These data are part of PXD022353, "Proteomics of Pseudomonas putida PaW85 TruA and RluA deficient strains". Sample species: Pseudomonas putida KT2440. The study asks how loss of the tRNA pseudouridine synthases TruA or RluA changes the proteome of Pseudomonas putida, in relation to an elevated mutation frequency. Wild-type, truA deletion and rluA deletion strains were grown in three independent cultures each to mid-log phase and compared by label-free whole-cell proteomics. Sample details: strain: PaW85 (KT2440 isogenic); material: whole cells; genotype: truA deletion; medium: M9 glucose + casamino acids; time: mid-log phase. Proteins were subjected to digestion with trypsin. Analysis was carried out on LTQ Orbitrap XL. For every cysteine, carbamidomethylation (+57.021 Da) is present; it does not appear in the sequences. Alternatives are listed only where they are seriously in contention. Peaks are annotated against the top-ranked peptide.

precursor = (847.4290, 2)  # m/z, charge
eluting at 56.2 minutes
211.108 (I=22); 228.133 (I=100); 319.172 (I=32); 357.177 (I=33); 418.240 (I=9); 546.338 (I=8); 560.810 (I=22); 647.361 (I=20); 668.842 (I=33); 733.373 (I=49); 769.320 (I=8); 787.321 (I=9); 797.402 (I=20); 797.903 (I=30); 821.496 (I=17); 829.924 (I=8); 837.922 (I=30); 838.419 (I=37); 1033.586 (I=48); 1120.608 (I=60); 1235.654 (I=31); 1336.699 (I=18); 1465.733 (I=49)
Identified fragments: b2-NH3 at 211.108; b2 at 228.133; y3 at 319.172; b3 at 357.177; y4 at 418.240; y5 at 546.338; y10^2 at 560.810; y12^2 at 668.842; y13^2 at 733.373; y14^2 at 797.402; y14^2 iso1 at 797.903; y7 at 821.496; precursor-H2O^2 at 837.922; precursor-NH3^2 at 838.419; y9 at 1033.586; y10 at 1120.608; y11 at 1235.654; y12 at 1336.699; y13 at 1465.733
Candidate sequences: {"VQETDSPDKFKVSGR isolated at M+1": "probable"}
Theoretical neutral mass: 1691.8479 Da; Bond coverage: 10 of 14; Neutral mass: 1692.843 Da (M+1 peak)